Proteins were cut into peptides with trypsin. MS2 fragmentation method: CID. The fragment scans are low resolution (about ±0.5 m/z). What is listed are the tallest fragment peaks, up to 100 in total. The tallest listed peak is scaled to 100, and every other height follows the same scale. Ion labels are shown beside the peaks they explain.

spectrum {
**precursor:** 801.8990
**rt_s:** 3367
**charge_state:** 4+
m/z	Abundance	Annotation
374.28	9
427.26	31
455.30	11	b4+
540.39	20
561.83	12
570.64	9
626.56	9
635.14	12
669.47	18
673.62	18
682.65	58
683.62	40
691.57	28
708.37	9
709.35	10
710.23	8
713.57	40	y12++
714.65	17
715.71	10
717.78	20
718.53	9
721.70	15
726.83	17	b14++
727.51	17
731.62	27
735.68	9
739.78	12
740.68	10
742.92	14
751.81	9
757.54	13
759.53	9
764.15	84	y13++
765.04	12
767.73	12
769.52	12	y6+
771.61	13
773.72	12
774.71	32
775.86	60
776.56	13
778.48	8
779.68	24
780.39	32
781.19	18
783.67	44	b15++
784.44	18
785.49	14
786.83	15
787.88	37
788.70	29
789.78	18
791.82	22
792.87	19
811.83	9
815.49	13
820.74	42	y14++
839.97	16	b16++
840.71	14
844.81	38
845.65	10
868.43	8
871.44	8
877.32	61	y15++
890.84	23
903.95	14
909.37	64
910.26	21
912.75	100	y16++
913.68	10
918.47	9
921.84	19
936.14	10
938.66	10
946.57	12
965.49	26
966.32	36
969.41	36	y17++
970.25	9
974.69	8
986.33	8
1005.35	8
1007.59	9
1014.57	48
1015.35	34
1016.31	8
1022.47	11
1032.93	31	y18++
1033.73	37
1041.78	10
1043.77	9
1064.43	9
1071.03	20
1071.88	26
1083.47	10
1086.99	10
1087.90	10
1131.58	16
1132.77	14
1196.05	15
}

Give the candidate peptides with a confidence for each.
THESDTGSPEVQIAILTDSINNLNEHLRT (prob. 0.99)

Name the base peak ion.
m/z 912.75: y16++, the last 16 residues (AILTDSINNLNEHLRT), charge 2+.